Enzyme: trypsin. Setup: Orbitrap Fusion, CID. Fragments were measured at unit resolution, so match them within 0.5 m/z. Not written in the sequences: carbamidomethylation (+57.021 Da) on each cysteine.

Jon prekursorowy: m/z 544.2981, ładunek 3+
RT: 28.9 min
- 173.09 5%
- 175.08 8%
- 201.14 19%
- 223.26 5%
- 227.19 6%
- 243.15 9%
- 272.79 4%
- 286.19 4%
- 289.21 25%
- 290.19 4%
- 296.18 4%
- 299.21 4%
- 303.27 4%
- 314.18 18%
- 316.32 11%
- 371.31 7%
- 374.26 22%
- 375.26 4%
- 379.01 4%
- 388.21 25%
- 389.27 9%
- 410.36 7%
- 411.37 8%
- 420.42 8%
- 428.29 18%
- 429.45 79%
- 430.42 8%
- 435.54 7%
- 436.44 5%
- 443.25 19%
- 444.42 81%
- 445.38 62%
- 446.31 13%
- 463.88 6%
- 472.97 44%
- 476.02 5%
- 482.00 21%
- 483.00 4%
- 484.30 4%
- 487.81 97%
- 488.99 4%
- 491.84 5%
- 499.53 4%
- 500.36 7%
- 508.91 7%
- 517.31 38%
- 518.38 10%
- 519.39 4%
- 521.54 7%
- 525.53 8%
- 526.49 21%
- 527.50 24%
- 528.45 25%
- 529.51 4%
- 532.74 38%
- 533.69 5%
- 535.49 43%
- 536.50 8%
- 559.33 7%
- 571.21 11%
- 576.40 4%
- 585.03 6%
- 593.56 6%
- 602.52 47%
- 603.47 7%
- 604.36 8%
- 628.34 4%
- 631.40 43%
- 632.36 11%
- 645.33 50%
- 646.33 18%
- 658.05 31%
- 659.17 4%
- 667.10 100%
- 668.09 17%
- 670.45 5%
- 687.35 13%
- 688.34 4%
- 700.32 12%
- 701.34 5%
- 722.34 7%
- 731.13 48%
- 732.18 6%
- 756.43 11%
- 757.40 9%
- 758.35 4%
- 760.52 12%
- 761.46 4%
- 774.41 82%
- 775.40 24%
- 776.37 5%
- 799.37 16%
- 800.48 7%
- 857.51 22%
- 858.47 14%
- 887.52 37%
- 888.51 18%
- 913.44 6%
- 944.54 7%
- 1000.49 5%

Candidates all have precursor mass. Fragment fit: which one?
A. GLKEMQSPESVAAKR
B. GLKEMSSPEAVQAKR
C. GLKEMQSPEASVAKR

A (GLKEMQSPESVAAKR). Ion types: b and y; matched: 26 for A, 11 for B and 22 for C.

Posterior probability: 99%
Peak assignments: y12²⁺ at 667.10, y13³⁺ at 487.81, b7 at 774.41, y8²⁺ at 429.45, y13²⁺ at 731.13, y11²⁺ at 602.52, y9²⁺ at 472.97, b10-H2O²⁺ at 535.49, y6 at 631.40, b7 M+1 at 775.40, y8 at 857.51, y3 at 374.26, b4 at 428.29, y8 M+1 at 858.47, b6 at 687.35, y7 at 760.52, y6²⁺ at 316.32, y6 M+1 at 632.36, b7-H2O at 756.43, y1 at 175.08, b5 at 559.33, y9 at 944.54, b9 at 1000.49, y7 M+1 at 761.46, y2 at 303.27, b3 at 299.21, b6 M+1 at 688.34, y3 M+1 at 375.26